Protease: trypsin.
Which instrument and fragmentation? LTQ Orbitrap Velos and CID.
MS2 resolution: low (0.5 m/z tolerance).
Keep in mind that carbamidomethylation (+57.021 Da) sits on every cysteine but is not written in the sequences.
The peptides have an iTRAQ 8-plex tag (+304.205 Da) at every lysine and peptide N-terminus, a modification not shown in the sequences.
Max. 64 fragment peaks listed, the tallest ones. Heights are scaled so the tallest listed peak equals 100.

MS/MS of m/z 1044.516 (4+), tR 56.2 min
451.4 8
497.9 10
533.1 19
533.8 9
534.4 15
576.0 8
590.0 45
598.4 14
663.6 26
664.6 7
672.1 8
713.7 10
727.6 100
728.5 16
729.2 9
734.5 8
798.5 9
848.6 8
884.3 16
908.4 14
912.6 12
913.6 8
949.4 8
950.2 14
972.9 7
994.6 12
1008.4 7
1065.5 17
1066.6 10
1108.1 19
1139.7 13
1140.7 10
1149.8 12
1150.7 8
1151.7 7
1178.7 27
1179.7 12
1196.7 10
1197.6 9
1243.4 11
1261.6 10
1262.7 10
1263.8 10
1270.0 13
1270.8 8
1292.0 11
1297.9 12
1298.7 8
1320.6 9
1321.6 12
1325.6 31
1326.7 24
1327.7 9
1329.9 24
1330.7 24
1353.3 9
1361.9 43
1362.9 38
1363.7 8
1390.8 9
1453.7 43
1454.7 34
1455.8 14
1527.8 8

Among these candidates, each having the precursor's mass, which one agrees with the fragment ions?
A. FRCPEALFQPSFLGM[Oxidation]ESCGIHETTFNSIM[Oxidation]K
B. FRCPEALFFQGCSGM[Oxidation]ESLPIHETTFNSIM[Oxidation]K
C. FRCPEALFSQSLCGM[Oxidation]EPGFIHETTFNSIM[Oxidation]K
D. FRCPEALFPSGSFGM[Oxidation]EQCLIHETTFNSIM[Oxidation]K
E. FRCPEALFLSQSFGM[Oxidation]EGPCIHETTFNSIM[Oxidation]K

Best fit: A

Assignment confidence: firm
Peaks accounted for: [(451.4, "y1"), (497.9, "b5^2+"), (590.0, "b7^2+"), (598.4, "y2"), (663.6, "b8^2+"), (727.6, "b9^2+"), (798.5, "y4"), (912.6, "y5"), (913.6, "y5 M+1"), (949.4, "b13^2+"), (972.9, "y14^2+"), (994.6, "b5"), (1065.5, "b6"), (1066.6, "b6 M+1"), (1139.7, "y17^2+"), (1178.7, "b7"), (1179.7, "b7 M+1"), (1261.6, "y8"), (1325.6, "b8"), (1326.7, "b8 M+1"), (1361.9, "y21^2+"), (1390.8, "y9"), (1453.7, "b9"), (1454.7, "b9 M+1"), (1527.8, "y10")]